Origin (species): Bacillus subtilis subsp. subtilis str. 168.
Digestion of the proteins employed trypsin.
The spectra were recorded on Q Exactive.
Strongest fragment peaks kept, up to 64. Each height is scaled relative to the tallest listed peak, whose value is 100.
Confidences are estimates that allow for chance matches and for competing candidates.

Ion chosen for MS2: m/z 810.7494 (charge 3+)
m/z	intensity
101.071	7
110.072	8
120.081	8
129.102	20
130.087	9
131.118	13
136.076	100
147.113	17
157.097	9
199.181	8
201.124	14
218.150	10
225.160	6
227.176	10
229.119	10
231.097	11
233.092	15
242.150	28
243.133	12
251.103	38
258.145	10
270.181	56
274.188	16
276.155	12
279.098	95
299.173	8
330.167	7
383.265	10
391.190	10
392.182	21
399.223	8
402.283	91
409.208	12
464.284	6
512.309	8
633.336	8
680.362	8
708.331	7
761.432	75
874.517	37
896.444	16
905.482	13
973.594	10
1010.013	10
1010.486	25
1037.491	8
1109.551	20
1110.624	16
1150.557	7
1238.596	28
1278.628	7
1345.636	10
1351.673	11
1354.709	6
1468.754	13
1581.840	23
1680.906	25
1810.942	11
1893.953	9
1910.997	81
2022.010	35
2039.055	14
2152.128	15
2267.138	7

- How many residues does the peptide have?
  Residues: 20.

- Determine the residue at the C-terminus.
  Lysine, i.e. K.

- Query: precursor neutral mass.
  2429.226 Da. Working: subtract the proton mass 1.00728 from the m/z, then multiply by 3.

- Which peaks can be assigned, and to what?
  m/z 147.113: y1
m/z 402.283: y3
m/z 761.432: y6
m/z 874.517: y7
m/z 1354.709: y11
m/z 1468.754: y12
m/z 1581.840: y13
m/z 1680.906: y14
m/z 905.482: y15²⁺
m/z 1910.997: y16
m/z 2039.055: y17
m/z 680.362: y17³⁺
m/z 2152.128: y18
m/z 279.098: b2
m/z 392.182: b3
m/z 129.102: y1-H2O
m/z 130.087: y1-NH3
m/z 251.103: a2
m/z 201.124: internal DL-CO
m/z 229.119: internal DL
m/z 231.097: internal TE
m/z 242.150: internal LQ
m/z 330.167: internal TEV
m/z 101.071: Q immonium
m/z 110.072: H immonium
m/z 120.081: F immonium
m/z 136.076: Y immonium

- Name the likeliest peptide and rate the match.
  YDLQTEVLNEDHVLPFDVRK
Confidence: high
Competing matches: nothing close